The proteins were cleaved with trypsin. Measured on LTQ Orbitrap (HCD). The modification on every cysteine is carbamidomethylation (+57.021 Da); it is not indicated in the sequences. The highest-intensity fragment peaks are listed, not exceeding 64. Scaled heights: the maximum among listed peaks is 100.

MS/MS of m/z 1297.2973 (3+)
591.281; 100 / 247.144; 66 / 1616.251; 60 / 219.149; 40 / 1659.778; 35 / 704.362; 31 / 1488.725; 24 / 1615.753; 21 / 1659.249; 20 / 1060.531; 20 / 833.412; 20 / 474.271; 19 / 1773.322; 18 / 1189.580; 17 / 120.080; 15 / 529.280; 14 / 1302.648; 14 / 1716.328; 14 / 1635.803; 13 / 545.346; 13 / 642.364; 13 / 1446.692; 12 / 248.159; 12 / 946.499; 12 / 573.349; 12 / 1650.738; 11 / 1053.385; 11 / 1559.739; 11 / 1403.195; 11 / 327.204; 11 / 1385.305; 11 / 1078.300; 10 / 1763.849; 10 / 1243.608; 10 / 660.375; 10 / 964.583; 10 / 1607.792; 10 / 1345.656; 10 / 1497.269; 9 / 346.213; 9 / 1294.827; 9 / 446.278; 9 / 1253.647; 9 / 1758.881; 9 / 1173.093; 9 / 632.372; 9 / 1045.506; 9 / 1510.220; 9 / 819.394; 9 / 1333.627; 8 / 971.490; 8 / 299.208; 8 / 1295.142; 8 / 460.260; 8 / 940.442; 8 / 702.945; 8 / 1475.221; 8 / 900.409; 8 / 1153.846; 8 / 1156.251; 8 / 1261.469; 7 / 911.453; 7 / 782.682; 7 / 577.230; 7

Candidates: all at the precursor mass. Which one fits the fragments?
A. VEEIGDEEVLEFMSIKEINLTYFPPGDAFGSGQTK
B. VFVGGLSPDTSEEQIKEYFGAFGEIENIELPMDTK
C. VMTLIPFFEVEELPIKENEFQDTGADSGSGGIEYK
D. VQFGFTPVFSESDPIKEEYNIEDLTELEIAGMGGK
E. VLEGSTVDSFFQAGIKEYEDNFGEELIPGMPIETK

The peptide is VFVGGLSPDTSEEQIKEYFGAFGEIENIELPMDTK (B).

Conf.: 0.99
Explained peaks: y5 = 591.281, b2 = 247.144, y28(2+) iso1 = 1616.251, a2 = 219.149, y6 = 704.362, y13 = 1488.725, y28(2+) = 1615.753, y29(2+) = 1659.249, b11 = 1060.531, y7 = 833.412, b12 = 1189.580, imm(F) = 120.080, y11 = 1302.648, y14 = 1635.803, a6 = 545.346, b7-H2O = 642.364, b14 = 1446.692, y2 = 248.159, y8 = 946.499, b6 = 573.349, y29-NH3(2+) = 1650.738, b15 = 1559.739, int VGGL = 327.204, y16 = 1763.849, b7 = 660.375, b3 = 346.213, b5 = 460.260